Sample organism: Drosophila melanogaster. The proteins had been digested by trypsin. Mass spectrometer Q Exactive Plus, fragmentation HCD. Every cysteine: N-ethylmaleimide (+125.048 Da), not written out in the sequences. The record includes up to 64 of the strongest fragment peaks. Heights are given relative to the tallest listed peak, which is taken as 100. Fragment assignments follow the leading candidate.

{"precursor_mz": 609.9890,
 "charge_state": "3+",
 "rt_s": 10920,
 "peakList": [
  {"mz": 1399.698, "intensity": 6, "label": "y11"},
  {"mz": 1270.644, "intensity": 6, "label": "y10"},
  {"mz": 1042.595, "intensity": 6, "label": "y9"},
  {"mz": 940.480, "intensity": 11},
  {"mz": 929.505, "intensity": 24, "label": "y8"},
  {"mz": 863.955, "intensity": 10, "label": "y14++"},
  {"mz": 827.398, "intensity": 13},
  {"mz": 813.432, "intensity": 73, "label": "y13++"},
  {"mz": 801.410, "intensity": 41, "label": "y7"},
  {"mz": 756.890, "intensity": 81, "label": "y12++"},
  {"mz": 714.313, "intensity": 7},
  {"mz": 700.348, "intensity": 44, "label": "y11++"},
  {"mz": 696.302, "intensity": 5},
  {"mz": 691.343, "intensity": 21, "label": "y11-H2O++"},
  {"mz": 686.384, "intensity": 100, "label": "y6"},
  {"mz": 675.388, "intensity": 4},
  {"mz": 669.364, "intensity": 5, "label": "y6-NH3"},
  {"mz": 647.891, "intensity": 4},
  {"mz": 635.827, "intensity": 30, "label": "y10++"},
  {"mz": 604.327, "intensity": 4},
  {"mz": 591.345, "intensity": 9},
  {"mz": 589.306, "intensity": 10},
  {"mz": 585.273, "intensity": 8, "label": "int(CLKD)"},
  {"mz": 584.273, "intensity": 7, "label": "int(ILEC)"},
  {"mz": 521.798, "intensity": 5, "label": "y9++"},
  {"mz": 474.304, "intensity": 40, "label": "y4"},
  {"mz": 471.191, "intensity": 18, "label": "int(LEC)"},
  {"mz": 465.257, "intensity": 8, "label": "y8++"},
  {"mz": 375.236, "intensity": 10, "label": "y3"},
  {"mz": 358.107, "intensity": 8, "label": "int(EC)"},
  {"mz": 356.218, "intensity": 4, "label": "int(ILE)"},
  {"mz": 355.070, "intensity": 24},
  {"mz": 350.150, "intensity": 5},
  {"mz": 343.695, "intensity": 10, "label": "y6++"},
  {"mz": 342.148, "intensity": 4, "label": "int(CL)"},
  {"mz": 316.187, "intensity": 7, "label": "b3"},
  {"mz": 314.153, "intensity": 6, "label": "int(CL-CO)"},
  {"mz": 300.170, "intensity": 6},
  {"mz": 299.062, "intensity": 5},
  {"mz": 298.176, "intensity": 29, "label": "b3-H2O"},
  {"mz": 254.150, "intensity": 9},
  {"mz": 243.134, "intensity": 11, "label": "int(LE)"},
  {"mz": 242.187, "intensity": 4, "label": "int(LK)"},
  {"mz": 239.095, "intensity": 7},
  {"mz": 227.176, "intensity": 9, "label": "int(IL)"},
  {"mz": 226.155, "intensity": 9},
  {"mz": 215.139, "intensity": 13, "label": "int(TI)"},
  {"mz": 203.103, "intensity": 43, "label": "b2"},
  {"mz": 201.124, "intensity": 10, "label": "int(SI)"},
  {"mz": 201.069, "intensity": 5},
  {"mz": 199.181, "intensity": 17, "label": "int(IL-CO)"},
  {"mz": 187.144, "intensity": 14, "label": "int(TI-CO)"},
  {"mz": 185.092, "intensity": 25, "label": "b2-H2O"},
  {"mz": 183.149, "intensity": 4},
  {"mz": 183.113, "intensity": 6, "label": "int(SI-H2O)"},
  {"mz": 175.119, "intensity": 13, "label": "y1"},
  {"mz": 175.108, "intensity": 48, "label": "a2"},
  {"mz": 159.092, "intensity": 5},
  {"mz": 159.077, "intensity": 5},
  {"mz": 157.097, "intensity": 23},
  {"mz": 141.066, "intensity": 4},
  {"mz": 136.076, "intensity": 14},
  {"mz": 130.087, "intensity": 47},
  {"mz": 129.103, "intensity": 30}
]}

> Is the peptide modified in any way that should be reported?
No, there is none to report.

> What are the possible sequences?
  TTILECLKDPDVSIR, confident

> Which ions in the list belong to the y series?
y1, y3, y4, y6, y7, y8, y9, y10, y11, y12, y13 and y14.